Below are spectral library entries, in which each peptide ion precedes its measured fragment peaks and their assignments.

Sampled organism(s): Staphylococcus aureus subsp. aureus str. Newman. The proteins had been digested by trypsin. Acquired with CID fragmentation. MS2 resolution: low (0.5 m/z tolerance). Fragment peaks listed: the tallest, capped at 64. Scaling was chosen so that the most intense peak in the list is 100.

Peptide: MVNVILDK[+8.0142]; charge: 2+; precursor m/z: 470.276
• 158.07 [6]
• 203.10 [24] "a2+"
• 211.14 [1]
• 216.14 [2]
• 231.09 [15] "b2+"
• 242.22 [1]
• 244.15 [2]
• 260.30 [1]
• 270.17 [3] "y2+"
• 345.17 [5] "b3+"
• 355.24 [2] "y6++"
• 357.31 [1]
• 377.47 [2]
• 383.31 [5] "y3+"
• 404.93 [1]
• 416.27 [4] "a4+"
• 444.26 [7] "b4+"
• 446.34 [5]
• 452.39 [6]
• 453.30 [2]
• 455.35 [14]
• 456.29 [1]
• 457.61 [1]
• 458.42 [2]
• 461.13 [10] "prec-H2O++"
• 461.82 [5]
• 483.48 [1]
• 495.37 [2]
• 496.41 [12] "y4+"
• 554.98 [3]
• 557.36 [3] "b5+"
• 582.50 [3]
• 594.71 [2]
• 595.51 [8] "y5+"
• 597.56 [1]
• 598.65 [2]
• 653.54 [1]
• 656.17 [2]
• 660.47 [2]
• 670.47 [2] "b6+"
• 695.56 [11]
• 696.54 [3]
• 708.59 [10]
• 709.55 [100] "y6+"
• 785.42 [2] "b7+"
• 807.69 [2]
• 808.60 [17] "y7+"
• 809.26 [1]
• 818.74 [1]
• 819.59 [2]
How sure: 99%

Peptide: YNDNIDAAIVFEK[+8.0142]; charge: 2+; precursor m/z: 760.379
• 278.13 [8] "b2+"
• 393.08 [6]
• 430.31 [5]
• 431.28 [21] "y3+"
• 490.26 [6] "b4-NH3+"
• 507.13 [7]
• 530.40 [35] "y4+"
• 558.36 [7]
• 575.31 [10]
• 586.37 [4]
• 592.27 [10]
• 603.32 [13] "b5-NH3+"
• 620.40 [19] "b5+"
• 643.49 [15] "y5+"
• 653.66 [6]
• 659.62 [6]
• 661.51 [5]
• 689.26 [5]
• 690.55 [6]
• 707.98 [6]
• 708.98 [4]
• 713.60 [6]
• 714.56 [20] "y6+"
• 718.54 [5]
• 720.60 [5]
• 728.82 [7]
• 729.63 [6]
• 733.73 [5]
• 734.84 [7]
• 735.51 [9] "b6+"
• 737.69 [8]
• 738.76 [13]
• 740.01 [5]
• 741.68 [8]
• 742.60 [35]
• 743.44 [9]
• 745.20 [8]
• 746.16 [9]
• 748.46 [10]
• 751.15 [16]
• 775.57 [5]
• 785.55 [18] "y7+"
• 789.51 [6] "b7-NH3+"
• 813.51 [5]
• 829.27 [4]
• 835.15 [7]
• 860.47 [8] "b8-NH3+"
• 873.02 [5]
• 876.62 [7]
• 877.52 [6] "b8+"
• 899.68 [10]
• 900.60 [100] "y8+"
• 901.64 [4] "y8+ M+1"
• 973.52 [11] "b9-NH3+"
• 975.69 [7]
• 990.66 [12] "b9+"
• 1012.78 [5]
• 1013.70 [19] "y9+"
• 1072.62 [7] "b10-NH3+"
• 1089.75 [10] "b10+"
• 1127.76 [16] "y10+"
• 1242.07 [5]
• 1242.77 [28] "y11+"
• 1367.88 [5]
How sure: 99%